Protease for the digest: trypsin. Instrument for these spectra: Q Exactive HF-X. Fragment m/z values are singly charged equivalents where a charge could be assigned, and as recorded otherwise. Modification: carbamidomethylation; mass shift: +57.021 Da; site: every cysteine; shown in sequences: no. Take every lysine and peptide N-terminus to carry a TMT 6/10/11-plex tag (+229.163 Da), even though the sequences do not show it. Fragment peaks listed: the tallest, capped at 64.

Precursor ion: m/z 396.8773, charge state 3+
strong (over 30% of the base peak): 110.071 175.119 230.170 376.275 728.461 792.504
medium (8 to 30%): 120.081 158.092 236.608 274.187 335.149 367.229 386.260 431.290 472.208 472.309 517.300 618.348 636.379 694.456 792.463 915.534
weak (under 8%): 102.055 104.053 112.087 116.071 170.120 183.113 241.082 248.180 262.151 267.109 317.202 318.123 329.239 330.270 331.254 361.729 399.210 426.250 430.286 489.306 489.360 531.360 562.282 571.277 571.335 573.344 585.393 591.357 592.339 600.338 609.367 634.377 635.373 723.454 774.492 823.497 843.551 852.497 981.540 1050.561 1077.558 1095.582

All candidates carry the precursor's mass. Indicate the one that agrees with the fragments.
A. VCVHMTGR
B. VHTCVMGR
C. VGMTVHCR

Answer: C

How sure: 0.99
What each peak is: 175.119 (y1+) | 335.149 (y2+) | 472.208 (y3+) | 236.608 (y3++) | 571.277 (y4+) | 329.239 (b1+) | 386.260 (b2+) | 517.300 (b3+) | 618.348 (b4+) | 158.092 (y1-NH3+) | 318.123 (y2-NH3+) | 600.338 (b4-H2O+) | 489.306 (a3+) | 104.053 (imm(M)) | 110.071 (imm(H)) | 112.087 (imm(R-NH3)) | 230.170 (tag ion)